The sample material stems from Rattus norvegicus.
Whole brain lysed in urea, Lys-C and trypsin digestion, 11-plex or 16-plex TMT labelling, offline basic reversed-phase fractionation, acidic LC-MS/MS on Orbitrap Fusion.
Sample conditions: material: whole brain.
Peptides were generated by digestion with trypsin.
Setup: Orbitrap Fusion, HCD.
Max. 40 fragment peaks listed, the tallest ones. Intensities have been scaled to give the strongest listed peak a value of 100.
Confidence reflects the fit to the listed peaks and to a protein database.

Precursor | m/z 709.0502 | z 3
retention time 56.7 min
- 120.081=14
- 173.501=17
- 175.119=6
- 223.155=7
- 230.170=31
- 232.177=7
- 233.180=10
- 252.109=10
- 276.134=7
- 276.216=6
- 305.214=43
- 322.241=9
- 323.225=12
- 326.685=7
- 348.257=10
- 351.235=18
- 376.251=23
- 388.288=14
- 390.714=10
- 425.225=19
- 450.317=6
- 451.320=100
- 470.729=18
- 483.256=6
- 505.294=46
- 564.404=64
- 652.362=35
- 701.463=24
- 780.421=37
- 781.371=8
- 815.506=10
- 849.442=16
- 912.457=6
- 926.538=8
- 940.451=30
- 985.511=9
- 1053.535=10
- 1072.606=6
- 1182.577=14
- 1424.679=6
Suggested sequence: [+304.2071]-AEFQC[+57.0215]LEQNHLK[+304.2071], 99%
Theoretical neutral mass: 2124.1283 Da | Error: +0.2 ppm | Share of listed intensity explained: 72% | Backbone bonds with an ion: 11 of 11 | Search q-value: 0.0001 | Source protein: RB1-inducible coiled-coil protein 1 (Rb1cc1, D3ZHK4) | Location: 974-985
Peaks accounted for: y(1) (451.320); y(2) (564.404); b(2) (505.294); cleaved tag (305.214); b(4) (780.421); b(3) (652.362); b(5) (940.451); y(3) (701.463); b(1) (376.251); y(3)²⁺ (351.235); b(7) (1182.577); imm F (120.081); b(6) (1053.535); NH internal (252.109); y(4) (815.506); a(1) (348.257); y(5)-NH3 (926.538); b(10)²⁺ (781.371); FQ internal (276.134); a(5) (912.457); y(6) (1072.606); b(9) (1424.679)